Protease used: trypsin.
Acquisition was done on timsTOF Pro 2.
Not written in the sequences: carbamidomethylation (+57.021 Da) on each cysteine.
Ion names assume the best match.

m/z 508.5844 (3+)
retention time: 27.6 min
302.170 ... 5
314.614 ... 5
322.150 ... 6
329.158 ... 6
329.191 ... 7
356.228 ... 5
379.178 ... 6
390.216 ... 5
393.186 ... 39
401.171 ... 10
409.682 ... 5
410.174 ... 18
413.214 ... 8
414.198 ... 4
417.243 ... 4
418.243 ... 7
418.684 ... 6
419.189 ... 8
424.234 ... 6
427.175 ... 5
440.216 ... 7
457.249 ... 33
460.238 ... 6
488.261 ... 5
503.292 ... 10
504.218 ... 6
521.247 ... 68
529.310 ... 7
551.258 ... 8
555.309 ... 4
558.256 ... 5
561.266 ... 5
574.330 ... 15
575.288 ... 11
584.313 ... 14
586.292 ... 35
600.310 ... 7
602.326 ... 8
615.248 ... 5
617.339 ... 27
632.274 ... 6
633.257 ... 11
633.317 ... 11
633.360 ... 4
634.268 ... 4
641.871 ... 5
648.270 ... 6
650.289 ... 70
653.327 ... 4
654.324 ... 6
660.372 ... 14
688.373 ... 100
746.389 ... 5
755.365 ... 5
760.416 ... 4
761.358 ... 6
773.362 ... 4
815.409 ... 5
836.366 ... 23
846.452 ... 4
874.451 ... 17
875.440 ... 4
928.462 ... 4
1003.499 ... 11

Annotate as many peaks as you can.
322.15 y2, 393.19 y3, 521.25 y4, 650.29 y5, 836.37 y6, 418.68 y6(2+), 356.23 b3, 503.29 b4, 617.34 b6, 688.37 b7, 874.45 b8, 1003.50 b9, 329.19 y3-CH4SO, 457.25 y4-CH4SO, 504.22 y4-NH3, 586.29 y5-CH4SO, 632.27 y5-H2O, 633.26 y5-NH3, 409.68 y6-H2O(2+), 410.17 y6-NH3(2+), 600.31 b6-NH3, 846.45 a8

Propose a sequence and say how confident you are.
NKIFGGAWEQAM(ox)R
Reliability: confident

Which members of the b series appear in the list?
b3, b4, b6, b7, b8 and b9.

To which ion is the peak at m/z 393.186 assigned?
Peak at m/z 393.186, assigned y3: the last 3 residues (AMR), charge 1+.

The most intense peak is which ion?
You are looking at b7 at m/z 688.373, which corresponds to the first 7 residues (NKIFGGA), charge 1+.

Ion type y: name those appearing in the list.
y2, y3, y4, y5 and y6.